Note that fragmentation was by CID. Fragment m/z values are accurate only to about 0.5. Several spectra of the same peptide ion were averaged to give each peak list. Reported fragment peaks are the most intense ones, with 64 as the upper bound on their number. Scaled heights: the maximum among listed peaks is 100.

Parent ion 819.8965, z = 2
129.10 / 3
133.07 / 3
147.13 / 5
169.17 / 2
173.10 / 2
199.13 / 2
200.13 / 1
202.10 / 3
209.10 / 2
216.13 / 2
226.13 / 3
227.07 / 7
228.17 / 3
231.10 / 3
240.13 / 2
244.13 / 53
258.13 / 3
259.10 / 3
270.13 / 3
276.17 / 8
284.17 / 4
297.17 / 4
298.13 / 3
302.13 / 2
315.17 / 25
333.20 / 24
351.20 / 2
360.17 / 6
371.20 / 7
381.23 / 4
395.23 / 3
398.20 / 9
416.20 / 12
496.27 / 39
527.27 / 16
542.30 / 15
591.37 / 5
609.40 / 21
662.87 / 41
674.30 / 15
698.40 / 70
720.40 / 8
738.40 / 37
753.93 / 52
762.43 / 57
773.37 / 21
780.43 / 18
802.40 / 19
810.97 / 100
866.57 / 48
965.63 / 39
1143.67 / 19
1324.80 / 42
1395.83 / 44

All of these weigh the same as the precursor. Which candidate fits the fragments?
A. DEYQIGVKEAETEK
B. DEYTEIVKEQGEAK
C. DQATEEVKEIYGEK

Selected: C, DQATEEVKEIYGEK. Tally of matched b and y ions: 3 for A, 3 for B and 19 for C.

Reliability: secure, 99%
Peak labels: 147.13 is y1, 276.17 is y2, 333.20 is y3, 496.27 is y4, 609.40 is y5, 738.40 is y6, 866.57 is y7, 965.63 is y8, 1324.80 is y11, 662.87 is y11++, 1395.83 is y12, 698.40 is y12++, 762.43 is y13++, 244.13 is b2, 315.17 is b3, 416.20 is b4, 674.30 is b6, 773.37 is b7, 1143.67 is b10, 129.10 is y1-H2O, 258.13 is y2-H2O, 591.37 is y5-H2O, 720.40 is y6-H2O, 226.13 is b2-H2O, 227.07 is b2-NH3, 297.17 is b3-H2O, 398.20 is b4-H2O, 527.27 is b5-H2O, 216.13 is a2, 810.97 is prec-H2O++